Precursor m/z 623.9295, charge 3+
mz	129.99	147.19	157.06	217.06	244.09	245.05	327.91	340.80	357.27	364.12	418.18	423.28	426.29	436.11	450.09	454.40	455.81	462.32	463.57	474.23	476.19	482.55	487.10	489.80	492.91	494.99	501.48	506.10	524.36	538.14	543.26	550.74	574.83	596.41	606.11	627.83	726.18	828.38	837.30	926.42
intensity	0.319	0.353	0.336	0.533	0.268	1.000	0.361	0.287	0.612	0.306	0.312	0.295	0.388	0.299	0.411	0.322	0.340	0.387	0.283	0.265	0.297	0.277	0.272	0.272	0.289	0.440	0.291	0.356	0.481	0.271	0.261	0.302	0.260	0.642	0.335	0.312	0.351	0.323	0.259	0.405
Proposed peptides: none found

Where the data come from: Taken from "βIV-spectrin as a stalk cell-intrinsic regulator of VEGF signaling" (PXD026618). Sample origin: Mus musculus. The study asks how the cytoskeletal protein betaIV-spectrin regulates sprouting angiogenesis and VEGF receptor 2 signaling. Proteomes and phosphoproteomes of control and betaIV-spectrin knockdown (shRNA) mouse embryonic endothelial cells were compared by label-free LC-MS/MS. MS used: Orbitrap Fusion Lumos. Fragment m/z values are accurate only to about 0.5.